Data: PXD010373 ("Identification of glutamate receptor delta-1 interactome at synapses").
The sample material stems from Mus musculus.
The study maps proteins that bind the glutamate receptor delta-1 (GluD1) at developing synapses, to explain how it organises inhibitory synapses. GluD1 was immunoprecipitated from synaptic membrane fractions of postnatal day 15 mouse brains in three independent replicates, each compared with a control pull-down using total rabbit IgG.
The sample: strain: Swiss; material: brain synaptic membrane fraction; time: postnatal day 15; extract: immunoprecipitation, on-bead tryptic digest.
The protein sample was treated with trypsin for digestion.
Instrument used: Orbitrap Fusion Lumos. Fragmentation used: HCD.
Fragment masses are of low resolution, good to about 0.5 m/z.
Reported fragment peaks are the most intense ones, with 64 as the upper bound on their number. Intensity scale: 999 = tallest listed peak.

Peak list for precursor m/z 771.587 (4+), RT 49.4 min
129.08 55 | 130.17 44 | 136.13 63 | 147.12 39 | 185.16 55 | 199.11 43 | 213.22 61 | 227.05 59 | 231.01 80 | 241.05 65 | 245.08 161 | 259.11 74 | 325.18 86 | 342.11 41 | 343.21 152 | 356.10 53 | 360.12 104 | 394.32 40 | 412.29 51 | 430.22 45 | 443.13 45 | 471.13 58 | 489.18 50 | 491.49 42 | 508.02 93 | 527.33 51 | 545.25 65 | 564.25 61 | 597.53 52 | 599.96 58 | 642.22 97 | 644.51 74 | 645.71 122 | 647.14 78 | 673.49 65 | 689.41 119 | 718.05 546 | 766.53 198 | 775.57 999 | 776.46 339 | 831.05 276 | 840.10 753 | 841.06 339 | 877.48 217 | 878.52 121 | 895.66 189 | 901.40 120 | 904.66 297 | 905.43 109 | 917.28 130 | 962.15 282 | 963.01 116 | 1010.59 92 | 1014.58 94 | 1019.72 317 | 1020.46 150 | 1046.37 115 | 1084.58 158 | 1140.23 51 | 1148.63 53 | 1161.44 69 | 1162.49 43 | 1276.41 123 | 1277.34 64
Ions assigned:
m/z 147.12: y1 +K
m/z 877.48: y8
m/z 1014.58: y9 +H
m/z 508.02: y9++
m/z 564.25: y10++ +L
m/z 689.41: y12++ +SY
m/z 718.05: y13++ +G
m/z 775.57: y14++ +D
m/z 840.10: y15++ +E
m/z 904.66: y16++ +E
m/z 962.15: y17++ +D
m/z 1019.72: y18++ +D
m/z 1148.63: y20++ +EE
m/z 343.21: b4
m/z 430.22: b5 +S
m/z 545.25: b6 +D
m/z 917.28: b9 +NEE
m/z 1046.37: b10 +E
m/z 1161.44: b11 +D
m/z 1276.41: b12 +D
m/z 129.08: y1-H2O
m/z 831.05: y15-H2O++
m/z 895.66: y16-H2O++
m/z 1010.59: y18-H2O++
m/z 325.18: b4-H2O
m/z 642.22: b7-NH3
m/z 136.13: immonium Y
m/z 878.52: y8 iso1
m/z 1162.49: b11 iso1
m/z 1277.34: b12 iso1
Putative IDs: {"SGPTSDNEEEDDEEDGSYLHPSLFASKK": 0.99}
Modifications: none | Molecular formula: C129H191N33O55 | Calculated mass: 3082.3163 Da | Intensity explained: 64% | Backbone bonds with an ion: 16 of 27 | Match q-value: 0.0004 | From protein: Splicing factor, suppressor of white-apricot homolog (Sfswap, Q3USH5) | Protein positions: 279-306 | Organism: Mus musculus | Neutral mass: 3082.319 Da